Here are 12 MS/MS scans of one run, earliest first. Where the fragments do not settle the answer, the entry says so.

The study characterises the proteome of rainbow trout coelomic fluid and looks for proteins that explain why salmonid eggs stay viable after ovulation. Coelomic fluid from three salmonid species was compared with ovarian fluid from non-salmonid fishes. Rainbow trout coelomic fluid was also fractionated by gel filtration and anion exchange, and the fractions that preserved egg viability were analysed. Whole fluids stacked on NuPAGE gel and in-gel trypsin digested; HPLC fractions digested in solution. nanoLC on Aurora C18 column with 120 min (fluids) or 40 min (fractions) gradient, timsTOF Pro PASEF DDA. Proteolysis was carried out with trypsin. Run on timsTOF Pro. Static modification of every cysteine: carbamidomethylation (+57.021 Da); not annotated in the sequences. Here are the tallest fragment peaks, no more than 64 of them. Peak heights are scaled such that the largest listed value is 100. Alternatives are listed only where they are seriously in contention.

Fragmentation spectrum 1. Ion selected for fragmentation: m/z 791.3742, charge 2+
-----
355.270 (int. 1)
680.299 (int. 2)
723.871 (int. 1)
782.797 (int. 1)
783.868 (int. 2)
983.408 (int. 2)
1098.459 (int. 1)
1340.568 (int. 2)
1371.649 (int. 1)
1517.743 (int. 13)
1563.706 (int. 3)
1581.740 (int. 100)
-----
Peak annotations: 355.27: b3, 680.30: y6, 983.41: y9, 1340.57: y12, 1581.74: precursor
Assignment: KLLEDTSDM[Oxidation]SAAER
Assignment confidence: 90%
Mods: oxidation on M9
Elemental formula: C63H108N18O27S
Monoisotopic mass: 1580.7352 Da

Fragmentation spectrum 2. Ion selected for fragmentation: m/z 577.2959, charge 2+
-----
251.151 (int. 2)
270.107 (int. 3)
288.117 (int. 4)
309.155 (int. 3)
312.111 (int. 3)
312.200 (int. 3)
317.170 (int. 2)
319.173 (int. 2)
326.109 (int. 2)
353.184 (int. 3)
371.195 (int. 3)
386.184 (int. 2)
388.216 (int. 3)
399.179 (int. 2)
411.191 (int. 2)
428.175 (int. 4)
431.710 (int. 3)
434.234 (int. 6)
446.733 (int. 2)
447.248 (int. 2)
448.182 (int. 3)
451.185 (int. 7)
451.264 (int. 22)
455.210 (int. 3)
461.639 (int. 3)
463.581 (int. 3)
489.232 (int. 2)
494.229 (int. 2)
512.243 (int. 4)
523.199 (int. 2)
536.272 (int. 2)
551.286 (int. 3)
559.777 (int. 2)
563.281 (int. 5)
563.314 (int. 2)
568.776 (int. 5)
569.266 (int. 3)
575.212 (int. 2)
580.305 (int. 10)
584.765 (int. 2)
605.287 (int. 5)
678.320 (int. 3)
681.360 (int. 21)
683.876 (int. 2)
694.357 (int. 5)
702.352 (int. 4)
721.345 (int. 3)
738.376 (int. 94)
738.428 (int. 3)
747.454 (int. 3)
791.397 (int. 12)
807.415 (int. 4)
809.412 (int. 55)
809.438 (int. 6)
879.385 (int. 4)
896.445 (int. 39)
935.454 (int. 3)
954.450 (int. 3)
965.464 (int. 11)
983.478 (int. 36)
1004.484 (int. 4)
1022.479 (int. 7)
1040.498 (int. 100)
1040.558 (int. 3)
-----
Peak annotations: 270.11: int(GTE-H2O), 288.12: int(GTE), 434.23: y3-NH3, 451.19: int(GTEY), 451.26: y3, 512.24: y10-NH3++, 563.28: y4-NH3, 568.78: precursor-NH3++, 580.31: y4, 681.36: y5, 721.35: y6-NH3, 738.38: y6, 791.40: y7-H2O, 809.41: y7, 896.45: y8, 965.46: y9-H2O, 983.48: y9, 1022.48: y10-H2O, 1040.50: y10
Assignment: IGSSAGTEYIR
Assignment confidence: 99%
Mods: none
Elemental formula: C49H80N14O18
Monoisotopic mass: 1152.5775 Da

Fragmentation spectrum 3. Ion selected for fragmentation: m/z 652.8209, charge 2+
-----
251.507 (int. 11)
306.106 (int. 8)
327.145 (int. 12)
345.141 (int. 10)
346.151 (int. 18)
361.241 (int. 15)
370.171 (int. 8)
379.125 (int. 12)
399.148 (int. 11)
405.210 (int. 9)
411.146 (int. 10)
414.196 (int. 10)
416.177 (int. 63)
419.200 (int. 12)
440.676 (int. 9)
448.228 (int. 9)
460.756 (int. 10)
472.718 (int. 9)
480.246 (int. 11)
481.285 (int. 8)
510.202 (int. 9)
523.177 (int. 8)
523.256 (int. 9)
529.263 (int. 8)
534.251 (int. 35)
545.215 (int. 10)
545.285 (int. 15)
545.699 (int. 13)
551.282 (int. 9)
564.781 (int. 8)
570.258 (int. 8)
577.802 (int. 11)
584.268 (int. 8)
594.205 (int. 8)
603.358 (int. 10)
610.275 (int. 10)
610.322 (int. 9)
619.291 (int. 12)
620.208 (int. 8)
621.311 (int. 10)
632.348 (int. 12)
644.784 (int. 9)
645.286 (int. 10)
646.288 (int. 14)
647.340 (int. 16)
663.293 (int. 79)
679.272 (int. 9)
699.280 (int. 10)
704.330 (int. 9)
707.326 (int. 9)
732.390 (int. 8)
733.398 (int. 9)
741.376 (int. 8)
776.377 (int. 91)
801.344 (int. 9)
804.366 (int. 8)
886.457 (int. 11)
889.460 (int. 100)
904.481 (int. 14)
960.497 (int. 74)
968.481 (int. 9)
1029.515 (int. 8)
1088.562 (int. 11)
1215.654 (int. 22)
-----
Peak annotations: 345.14: b3, 399.15: b4-NH3, 405.21: y3, 416.18: b4, 529.26: b5, 534.25: y4, 645.29: y5-H2O, 663.29: y5, 776.38: y6, 889.46: y7, 960.50: y8, 1088.56: y9
Assignment: DTQALLEEETR
Assignment confidence: 99%
Mods: none
Elemental formula: C53H89N15O23
Monoisotopic mass: 1303.6256 Da

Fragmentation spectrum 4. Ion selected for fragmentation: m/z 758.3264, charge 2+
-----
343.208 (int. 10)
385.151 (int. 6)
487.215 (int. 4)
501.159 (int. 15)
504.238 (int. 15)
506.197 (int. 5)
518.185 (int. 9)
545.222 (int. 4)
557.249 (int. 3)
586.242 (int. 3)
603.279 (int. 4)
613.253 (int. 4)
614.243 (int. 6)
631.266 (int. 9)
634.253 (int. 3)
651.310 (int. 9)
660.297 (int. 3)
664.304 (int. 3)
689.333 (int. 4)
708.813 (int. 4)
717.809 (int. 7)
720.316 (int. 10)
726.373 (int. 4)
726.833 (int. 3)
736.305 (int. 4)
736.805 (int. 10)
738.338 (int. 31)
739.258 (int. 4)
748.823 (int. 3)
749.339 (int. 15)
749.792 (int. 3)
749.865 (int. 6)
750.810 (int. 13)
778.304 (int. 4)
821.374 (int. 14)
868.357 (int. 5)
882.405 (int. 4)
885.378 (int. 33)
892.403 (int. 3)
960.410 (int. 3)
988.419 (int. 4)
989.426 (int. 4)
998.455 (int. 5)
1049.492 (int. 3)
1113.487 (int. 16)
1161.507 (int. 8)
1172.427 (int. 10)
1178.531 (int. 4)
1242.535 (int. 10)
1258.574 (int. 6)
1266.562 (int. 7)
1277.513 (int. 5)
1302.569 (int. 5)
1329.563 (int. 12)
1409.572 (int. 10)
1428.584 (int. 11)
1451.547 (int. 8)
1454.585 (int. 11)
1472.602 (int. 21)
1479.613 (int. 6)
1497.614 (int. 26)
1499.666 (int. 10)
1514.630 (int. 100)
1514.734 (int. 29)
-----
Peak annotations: 385.15: b3-H2O, 487.22: y4-NH3, 504.24: y4, 518.19: b4, 557.25: y9++, 603.28: a5, 613.25: b5-H2O, 631.27: b5, 651.31: y5, 738.34: y6, 778.30: b6, 821.37: y7-CH4SO, 868.36: y7-NH3, 885.38: y7, 998.46: y8, 1049.49: y9-CH4SO, 1113.49: y9, 1178.53: y10-CH4SO, 1242.54: y10, 1329.56: y11
Assignment: WSEDIM[Oxidation]SFNQDK
Assignment confidence: 99%
Mods: oxidation on M6
Elemental formula: C65H94N16O24S
Monoisotopic mass: 1514.6348 Da

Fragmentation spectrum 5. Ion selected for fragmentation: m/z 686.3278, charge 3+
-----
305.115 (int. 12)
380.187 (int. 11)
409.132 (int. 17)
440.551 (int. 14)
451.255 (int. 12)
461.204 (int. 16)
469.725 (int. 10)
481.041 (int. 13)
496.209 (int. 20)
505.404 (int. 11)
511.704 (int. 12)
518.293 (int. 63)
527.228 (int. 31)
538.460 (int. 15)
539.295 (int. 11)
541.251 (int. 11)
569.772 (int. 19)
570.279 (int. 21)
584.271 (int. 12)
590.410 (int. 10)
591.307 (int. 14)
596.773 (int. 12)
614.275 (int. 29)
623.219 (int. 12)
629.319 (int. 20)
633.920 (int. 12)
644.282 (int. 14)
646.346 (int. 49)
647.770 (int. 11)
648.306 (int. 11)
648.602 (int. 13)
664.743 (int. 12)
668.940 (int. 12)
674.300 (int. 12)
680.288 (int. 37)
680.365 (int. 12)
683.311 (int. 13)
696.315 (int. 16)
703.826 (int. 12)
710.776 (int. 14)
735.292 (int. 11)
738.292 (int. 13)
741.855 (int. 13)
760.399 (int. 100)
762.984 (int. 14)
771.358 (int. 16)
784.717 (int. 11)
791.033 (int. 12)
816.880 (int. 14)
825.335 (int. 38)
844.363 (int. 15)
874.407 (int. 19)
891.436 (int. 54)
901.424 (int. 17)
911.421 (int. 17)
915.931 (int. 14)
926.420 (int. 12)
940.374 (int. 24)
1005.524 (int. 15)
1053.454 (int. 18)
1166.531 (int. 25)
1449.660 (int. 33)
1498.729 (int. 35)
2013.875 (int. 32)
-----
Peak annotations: 461.20: b8-H2O++, 518.29: y6, 527.23: b9++, 541.25: b5-H2O, 629.32: y7-NH3, 646.35: y7, 696.32: b6, 760.40: y8, 874.41: y9-NH3, 891.44: y9, 1053.45: b9, 1166.53: b10, 1498.73: y14
Assignment: LDGCIHGWNLMNQGASGVK
Assignment confidence: 90%
Mods: only the fixed ones
Elemental formula: C87H137N27O27S2
Monoisotopic mass: 2055.9619 Da

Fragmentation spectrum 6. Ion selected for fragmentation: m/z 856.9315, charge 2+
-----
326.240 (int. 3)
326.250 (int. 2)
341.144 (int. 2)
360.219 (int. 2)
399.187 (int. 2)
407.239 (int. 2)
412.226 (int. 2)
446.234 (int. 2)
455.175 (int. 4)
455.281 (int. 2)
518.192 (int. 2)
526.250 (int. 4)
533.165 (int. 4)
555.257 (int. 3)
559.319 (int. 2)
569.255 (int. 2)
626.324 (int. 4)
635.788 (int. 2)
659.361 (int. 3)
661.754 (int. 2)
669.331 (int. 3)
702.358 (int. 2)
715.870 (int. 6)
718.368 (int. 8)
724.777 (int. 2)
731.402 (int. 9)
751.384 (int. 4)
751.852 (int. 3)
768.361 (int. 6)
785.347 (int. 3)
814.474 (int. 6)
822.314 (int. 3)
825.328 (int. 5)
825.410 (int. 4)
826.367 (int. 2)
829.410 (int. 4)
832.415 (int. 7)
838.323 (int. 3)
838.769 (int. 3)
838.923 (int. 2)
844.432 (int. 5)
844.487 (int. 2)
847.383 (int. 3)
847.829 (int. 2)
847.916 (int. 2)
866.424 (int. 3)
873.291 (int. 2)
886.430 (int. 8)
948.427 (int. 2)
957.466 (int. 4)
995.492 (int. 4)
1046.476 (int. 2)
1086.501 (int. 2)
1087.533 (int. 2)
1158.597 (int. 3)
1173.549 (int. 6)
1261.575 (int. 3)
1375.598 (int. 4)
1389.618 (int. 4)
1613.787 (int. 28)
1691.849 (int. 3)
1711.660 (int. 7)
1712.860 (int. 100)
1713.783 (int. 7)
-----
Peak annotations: 360.22: y3, 555.26: b5, 718.37: y7, 768.36: b7, 832.42: y8, 847.92: precursor-H2O++, 995.49: b9, 1158.60: y11, 1613.79: y15, 1712.86: precursor
Assignment: VPGWDVNINPSSSVNK
Assignment confidence: 90%
Mods: none
Elemental formula: C75H117N21O25
Monoisotopic mass: 1711.8529 Da
Apparently also in the isolation window: VLIESSEAGGDFVTYK [z=2] - 326.24: b3, 455.28: b4, 829.41: y7, 886.43: y8, 957.47: y9, 1086.50: y10, 1389.62: y13

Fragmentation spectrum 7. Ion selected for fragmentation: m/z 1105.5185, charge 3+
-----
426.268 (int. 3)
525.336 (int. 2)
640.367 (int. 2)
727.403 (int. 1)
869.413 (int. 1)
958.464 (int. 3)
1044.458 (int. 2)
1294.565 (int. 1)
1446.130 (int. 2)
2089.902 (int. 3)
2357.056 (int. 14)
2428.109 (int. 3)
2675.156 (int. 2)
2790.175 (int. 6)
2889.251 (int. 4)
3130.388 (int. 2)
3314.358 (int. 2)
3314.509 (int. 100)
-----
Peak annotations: 426.27: b5, 525.34: b6, 640.37: b7, 727.40: b8, 869.41: b9-H2O, 958.46: b10, 1294.57: y22++, 2089.90: y17, 2357.06: y20, 2428.11: y21, 2675.16: y23, 2790.18: y24, 2889.25: y25, 3130.39: y28, 3314.51: precursor
Assignment: ALGALVDSCAPGLCPDWDSWDQTKPVDNAR
Assignment confidence: 90%
Mods: only the fixed ones
Elemental formula: C142H216N40O48S2
Monoisotopic mass: 3313.5132 Da

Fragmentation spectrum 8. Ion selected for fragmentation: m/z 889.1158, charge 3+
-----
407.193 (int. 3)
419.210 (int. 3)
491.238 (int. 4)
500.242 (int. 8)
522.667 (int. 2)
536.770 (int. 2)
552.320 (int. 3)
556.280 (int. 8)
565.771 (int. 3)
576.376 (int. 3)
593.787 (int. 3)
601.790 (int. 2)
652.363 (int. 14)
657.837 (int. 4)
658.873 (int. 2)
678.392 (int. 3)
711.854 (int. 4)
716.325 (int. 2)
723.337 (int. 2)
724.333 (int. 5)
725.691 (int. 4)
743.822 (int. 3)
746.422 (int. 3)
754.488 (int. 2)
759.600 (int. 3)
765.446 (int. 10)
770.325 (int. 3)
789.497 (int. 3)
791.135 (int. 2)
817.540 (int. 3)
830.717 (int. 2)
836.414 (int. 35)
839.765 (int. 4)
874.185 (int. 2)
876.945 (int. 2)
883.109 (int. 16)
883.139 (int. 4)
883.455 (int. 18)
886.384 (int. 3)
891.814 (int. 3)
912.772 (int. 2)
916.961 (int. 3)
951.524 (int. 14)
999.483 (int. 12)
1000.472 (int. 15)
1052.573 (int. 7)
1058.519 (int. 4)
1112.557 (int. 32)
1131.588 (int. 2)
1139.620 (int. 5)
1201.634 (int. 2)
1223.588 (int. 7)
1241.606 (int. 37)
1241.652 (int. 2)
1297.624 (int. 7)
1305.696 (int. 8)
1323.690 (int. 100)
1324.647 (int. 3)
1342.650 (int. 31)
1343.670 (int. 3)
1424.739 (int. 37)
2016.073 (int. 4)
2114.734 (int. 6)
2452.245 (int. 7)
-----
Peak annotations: 491.24: b9-H2O++, 500.24: b9++, 652.36: y6, 711.85: b13-NH3++, 723.34: b7, 765.45: y7, 836.41: b8, 883.11: precursor-H2O+++, 883.46: precursor-NH3+++, 951.52: y8, 999.48: b9, 1052.57: y9, 1112.56: b10, 1139.62: y10, 1223.59: b11-H2O, 1241.61: b11, 1305.70: y12-H2O, 1323.69: y12, 1324.65: b12-H2O, 1342.65: b12, 1424.74: y13
Assignment: KTDGSYAIYLETPSSTWLTAYVAK
Assignment confidence: 90%
Mods: none
Elemental formula: C123H185N27O39
Monoisotopic mass: 2664.3323 Da

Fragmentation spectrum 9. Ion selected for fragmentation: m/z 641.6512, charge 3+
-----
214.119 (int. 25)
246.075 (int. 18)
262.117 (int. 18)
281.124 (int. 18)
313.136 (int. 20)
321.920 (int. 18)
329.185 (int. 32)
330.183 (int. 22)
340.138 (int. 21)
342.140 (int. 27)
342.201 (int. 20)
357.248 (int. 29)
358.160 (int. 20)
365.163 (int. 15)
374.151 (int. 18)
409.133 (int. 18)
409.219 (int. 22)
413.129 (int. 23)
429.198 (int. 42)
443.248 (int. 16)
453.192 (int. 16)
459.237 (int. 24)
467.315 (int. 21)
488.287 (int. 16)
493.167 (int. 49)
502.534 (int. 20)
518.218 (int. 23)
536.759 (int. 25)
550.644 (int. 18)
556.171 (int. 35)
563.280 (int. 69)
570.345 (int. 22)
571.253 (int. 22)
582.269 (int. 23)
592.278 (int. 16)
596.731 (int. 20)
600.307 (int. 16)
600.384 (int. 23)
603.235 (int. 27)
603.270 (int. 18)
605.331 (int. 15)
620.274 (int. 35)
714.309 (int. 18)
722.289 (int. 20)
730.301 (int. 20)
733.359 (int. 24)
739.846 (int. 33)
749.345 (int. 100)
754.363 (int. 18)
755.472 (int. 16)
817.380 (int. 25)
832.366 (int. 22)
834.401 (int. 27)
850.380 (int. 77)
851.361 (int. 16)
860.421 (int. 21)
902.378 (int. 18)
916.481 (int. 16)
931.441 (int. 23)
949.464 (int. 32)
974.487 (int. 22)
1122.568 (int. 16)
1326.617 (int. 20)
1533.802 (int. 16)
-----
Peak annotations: 342.20: int(ELV), 443.25: int(ELVT), 488.29: int(FNII), 563.28: y6, 749.35: y8, 949.46: y10, 974.49: b8
Assignment: DEFNIIELVTGEGNSSAK
Assignment confidence: 60%

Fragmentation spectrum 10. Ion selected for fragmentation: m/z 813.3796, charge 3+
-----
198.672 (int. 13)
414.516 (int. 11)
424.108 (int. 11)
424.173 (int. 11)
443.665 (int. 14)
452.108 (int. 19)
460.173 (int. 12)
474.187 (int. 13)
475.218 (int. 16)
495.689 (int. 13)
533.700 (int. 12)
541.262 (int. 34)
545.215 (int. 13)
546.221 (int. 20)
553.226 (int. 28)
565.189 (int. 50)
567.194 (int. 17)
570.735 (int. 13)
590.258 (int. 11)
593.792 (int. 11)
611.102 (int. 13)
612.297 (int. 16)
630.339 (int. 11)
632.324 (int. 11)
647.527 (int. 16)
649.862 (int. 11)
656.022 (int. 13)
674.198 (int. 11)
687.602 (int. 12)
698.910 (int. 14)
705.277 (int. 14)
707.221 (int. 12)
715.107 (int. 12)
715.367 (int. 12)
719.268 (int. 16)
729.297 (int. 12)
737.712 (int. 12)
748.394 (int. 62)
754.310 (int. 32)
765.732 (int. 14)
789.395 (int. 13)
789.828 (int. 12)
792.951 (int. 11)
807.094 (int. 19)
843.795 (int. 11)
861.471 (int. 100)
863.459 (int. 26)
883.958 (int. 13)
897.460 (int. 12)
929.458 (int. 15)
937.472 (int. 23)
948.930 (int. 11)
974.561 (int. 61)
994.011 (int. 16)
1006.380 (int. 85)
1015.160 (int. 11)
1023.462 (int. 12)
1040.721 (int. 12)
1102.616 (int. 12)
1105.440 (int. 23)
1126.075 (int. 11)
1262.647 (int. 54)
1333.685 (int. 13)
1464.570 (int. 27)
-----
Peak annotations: 424.11: a3, 452.11: b3, 541.26: int(PGTEGV), 565.19: b4, 719.27: b6, 748.39: y6, 861.47: y7, 937.47: y17++, 974.56: y8, 994.01: y18++, 1006.38: b9, 1102.62: y9, 1105.44: b10, 1262.65: y10, 1333.69: y11, 1464.57: b13
Assignment: CMCLPGTEGVACQIIEMELVK
Assignment confidence: 99%
Mods: only the fixed ones
Elemental formula: C101H172N26O33S5
Monoisotopic mass: 2437.1184 Da

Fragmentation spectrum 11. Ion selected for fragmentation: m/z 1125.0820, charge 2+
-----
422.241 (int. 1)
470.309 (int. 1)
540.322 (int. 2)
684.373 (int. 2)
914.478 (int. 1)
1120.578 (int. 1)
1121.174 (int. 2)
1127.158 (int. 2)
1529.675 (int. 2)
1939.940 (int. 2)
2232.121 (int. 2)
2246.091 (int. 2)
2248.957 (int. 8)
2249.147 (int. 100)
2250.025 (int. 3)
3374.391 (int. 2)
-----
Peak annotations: 422.24: y3, 540.32: b5, 684.37: b7, 1939.94: y17, 2249.15: precursor
Assignment: LPVVMGSPDDVQEYIAIFQK
Assignment confidence: 60%

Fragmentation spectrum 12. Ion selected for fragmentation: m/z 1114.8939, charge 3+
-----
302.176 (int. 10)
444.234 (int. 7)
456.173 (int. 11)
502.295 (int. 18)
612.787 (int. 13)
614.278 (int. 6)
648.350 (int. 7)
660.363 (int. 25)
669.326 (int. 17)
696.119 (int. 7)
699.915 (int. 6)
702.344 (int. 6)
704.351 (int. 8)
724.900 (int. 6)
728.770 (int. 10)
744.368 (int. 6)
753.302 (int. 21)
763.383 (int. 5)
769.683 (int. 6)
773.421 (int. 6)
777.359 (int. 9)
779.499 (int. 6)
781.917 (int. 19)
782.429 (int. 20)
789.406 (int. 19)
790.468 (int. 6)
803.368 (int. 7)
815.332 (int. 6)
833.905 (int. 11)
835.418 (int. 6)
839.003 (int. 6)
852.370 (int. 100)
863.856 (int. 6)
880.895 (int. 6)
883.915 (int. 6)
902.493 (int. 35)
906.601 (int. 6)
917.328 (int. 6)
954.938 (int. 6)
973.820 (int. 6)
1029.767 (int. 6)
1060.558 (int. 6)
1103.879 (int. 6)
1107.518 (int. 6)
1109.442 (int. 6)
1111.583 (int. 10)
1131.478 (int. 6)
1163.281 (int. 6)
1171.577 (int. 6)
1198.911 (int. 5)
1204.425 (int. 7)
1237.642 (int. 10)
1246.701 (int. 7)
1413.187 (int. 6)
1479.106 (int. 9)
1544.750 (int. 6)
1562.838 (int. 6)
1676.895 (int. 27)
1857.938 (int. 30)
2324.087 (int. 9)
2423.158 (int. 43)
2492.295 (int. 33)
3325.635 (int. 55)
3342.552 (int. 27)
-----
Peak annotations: 456.17: b4, 502.30: y4, 660.36: y6, 753.30: b7, 781.92: y14++, 789.41: y7, 852.37: b8, 902.49: y8, 1237.64: y23-NH3++, 1562.84: y14, 1676.90: y15, 2324.09: b22-H2O, 2423.16: b23-H2O
Assignment: NPEDPAEVPAGFLTDINPYSLTVIESALVDR
Assignment confidence: 90%
Mods: none
Elemental formula: C149H232N36O51
Monoisotopic mass: 3341.6667 Da